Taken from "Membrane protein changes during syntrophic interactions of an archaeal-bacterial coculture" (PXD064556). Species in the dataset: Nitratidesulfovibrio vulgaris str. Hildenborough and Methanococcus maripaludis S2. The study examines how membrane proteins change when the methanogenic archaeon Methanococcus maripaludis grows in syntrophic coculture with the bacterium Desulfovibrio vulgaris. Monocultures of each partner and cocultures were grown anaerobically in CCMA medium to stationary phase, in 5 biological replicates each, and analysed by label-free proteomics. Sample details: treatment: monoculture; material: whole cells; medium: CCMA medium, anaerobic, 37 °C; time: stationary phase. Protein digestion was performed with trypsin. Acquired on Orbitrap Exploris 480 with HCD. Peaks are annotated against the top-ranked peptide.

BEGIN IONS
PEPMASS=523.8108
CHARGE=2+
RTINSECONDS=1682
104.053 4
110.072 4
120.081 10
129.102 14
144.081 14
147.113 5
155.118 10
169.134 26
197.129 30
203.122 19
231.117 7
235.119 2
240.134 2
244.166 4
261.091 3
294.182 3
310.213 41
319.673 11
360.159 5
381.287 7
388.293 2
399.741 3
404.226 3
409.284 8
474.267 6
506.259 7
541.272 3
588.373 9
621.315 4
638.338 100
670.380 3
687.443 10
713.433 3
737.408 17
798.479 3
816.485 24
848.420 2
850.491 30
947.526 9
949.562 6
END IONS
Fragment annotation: 404.226 y4, 638.338 y6, 319.673 y6²⁺, 737.408 y7, 850.491 y8, 949.562 y9, 197.129 b2, 310.213 b3, 409.284 b4, 621.315 y6-NH3, 169.134 a2, 381.287 a4, 235.119 internal-PH, 110.072 imm H
Candidates, best first: {"PVLVPHTAGR": "99%"}
Mods: none
Chemical formula: C47H79N15O12
Calculated mass: 1045.6033 Da
Mass error: +3.6 ppm
Share of listed intensity explained: 61%
Backbone bonds with an ion: 5 of 9
Peptide ends: one end was not made by the enzyme